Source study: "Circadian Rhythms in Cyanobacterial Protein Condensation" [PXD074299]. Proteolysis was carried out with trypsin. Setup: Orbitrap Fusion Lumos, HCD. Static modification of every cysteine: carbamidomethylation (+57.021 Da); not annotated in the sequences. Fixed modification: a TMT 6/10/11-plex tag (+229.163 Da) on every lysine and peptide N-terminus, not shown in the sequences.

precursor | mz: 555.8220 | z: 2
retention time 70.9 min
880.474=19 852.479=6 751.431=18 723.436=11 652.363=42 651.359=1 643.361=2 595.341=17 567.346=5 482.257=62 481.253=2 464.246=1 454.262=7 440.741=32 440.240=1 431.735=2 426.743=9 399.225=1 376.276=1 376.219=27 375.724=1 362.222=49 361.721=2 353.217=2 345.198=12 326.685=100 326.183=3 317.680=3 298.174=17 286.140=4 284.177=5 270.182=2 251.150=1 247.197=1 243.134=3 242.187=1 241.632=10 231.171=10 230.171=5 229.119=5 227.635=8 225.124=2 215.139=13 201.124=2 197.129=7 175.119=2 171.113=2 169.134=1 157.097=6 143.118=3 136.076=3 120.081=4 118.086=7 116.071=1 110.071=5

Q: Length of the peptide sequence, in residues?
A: Its length is 8 residues.

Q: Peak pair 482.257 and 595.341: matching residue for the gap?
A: With a residue mass of 113.084, leucine or isoleucine (L/I) matches the gap of 113.084.

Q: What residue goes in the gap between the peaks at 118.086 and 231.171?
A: The gap amounts to 113.085; the matching residue is leucine or isoleucine (L/I) at residue mass 113.084.

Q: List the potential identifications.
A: DHLGVEIV
Probability correct: 0.99

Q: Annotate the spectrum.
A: 110.071: immonium H, 118.086: y1+, 143.118: internal-LG-CO, 157.097: internal-GV, 171.113: internal-LG, 201.124: internal-VE-CO, 215.139: internal-EI-CO, 225.124: internal-EI-H2O, 229.119: internal-VE, 230.171: cleaved tag, 231.171: y2+, 243.134: internal-EI, 251.150: internal-HL, 270.182: internal-LGV, 286.140: internal-GVE, 317.680: b4-H2O++, 326.685: b4++, 345.198: b1+, 376.219: b5++, 399.225: internal-LGVE, 431.735: b6-H2O++, 440.741: b6++, 454.262: a2+, 464.246: b2-H2O+, 482.257: b2+, 567.346: a3+, 595.341: b3+, 652.363: b4+, 723.436: a5+, 751.431: b5+, 852.479: a6+, 880.474: b6+

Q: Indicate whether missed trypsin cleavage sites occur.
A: None were missed.

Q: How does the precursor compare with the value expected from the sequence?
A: Expected m/z 555.8215; deviation +1.0 ppm.